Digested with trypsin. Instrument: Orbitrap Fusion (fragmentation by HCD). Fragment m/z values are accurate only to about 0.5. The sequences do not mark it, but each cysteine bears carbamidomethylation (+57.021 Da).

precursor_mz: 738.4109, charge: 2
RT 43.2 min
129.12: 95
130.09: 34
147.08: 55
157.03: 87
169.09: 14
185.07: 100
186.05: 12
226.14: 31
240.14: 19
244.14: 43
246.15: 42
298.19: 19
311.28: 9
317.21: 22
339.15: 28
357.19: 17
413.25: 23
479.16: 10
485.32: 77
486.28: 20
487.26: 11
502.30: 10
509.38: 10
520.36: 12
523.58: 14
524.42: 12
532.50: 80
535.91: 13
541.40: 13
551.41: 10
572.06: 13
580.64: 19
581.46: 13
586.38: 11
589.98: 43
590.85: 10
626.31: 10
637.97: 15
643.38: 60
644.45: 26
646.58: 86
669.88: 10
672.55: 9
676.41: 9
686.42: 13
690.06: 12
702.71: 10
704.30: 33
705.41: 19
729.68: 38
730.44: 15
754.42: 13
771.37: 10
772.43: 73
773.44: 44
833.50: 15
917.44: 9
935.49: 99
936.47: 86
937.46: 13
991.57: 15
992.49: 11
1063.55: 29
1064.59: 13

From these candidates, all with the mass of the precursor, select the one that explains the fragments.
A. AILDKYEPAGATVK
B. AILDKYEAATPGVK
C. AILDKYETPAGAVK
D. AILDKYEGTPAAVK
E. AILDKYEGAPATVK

D (AILDKYEGTPAAVK).

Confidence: 0.99
Labelled peaks:
ion	m/z
y1-H2O	129.12
y1	147.08
a2	157.03
b2	185.07
y2	246.15
b3	298.19
y3	317.21
b4	413.25
y5	485.32
y5 M+1	486.28
y10^2	532.50
b5	541.40
y6	586.38
y11^2	589.98
y7-NH3	626.31
y7	643.38
y7 M+1	644.45
y12^2	646.58
a6	676.41
b6-H2O	686.42
b6	704.30
b6 M+1	705.41
parent-H2O^2	729.68
y8-H2O	754.42
y8	772.43
y8 M+1	773.44
b7	833.50
y9-H2O	917.44
y9	935.49
b9	991.57
b9 M+1	992.49
y10	1063.55
y10 M+1	1064.59